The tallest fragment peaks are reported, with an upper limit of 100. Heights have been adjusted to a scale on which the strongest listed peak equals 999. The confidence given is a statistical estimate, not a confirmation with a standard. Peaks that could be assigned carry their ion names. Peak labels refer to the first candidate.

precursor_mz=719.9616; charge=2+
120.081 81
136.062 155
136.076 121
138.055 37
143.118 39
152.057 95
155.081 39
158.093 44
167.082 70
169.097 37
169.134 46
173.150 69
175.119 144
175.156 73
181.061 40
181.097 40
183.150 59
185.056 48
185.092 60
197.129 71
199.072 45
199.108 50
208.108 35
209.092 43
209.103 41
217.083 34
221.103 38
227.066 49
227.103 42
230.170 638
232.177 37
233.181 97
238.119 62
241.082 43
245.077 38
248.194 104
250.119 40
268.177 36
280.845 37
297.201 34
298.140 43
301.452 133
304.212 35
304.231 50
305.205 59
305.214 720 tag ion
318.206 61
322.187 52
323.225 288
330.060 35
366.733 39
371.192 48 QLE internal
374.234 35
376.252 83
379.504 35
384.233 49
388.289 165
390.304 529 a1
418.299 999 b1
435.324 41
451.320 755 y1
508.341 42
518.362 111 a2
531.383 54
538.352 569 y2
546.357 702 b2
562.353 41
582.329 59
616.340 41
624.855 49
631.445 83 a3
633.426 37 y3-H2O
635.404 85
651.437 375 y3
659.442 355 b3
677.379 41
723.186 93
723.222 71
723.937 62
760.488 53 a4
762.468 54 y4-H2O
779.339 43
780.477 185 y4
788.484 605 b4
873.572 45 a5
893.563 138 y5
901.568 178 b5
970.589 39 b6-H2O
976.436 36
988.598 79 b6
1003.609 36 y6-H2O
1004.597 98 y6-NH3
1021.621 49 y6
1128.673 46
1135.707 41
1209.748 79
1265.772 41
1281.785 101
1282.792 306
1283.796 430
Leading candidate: (tmtpro)-LQLELSK(tmtpro) [firm]
Modifications: a TMTpro tag on the N-terminus and a TMTpro tag on K7 | Formula: C53[13C]14H117N11[15N]4O18 | Monoisotopic mass: 1437.9052 Da | Mass error: +2.4 ppm | Matched intensity: 54% | Bonds covered: 6 of 6 | Protein match: Prelamin-A/C (Lmna, P48678) | Location: 102-108 | Organism: Mus musculus | Precursor neutral mass: 1437.909 Da | Order not shown by the fragments: none

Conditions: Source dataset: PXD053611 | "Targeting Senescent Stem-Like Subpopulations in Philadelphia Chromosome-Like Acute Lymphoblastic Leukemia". This one is from Mus musculus. The sample: run type: fraction series; material: leukemia cells from xenograft; health: CRLF2-rearranged Ph-like B-cell acute lymphoblastic leukemia; treatment: ruxolitinib in vivo; extract: TiO2 phosphopeptide enrichment; mixed channels: ruxolitinib 0, 3, 7, 28, 56 days in two xenograft models; fraction: 9. Cleaved with trypsin. The instrument was Q Exactive HF, and the fragmentation method was HCD.